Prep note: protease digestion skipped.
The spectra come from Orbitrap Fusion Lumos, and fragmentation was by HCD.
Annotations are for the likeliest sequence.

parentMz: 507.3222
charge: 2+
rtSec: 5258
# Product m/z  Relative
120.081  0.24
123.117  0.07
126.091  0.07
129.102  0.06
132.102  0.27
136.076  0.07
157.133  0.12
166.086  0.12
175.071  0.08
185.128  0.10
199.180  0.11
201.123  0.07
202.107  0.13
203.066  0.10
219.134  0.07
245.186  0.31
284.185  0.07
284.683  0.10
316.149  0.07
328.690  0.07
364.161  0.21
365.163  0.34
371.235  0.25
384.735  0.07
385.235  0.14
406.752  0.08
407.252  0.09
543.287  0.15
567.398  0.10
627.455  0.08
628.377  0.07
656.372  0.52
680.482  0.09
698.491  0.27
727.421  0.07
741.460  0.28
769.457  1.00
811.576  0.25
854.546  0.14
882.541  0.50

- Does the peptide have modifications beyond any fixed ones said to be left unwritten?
  The answer is no.

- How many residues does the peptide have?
  9 residues long.

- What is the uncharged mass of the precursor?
  1012.630 Da = 2 × (m/z − 1.00728).

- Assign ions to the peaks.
  y1 +L = 132.102, y2 +L = 245.186, y5 +RLI = 627.455, y6 +A = 698.491, y7 +L = 811.576, b2 +SD = 203.066, b3 +L = 316.149, b5 +AR = 543.287, b6 +L = 656.372, b6^2 = 328.690, b7 +I = 769.457, b7^2 = 385.235, b8 +L = 882.541, a2 = 175.071, a6 = 628.377, a7 = 741.460, a8 = 854.546, LA-28 internal = 157.133, LA internal = 185.128

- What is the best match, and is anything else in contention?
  {"SDLARLILL": "very high, 99%"}

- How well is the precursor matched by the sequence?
  The calculated m/z equals 507.3213; accordingly, the error equals +1.7 ppm.

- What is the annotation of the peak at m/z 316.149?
  The signal at m/z 316.149 corresponds to b3, namely the first 3 residues (SDL), charge 1+.

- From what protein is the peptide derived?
  Probable ribonuclease ZC3H12D (ZC3H12D, A2A288), residues 505 to 513.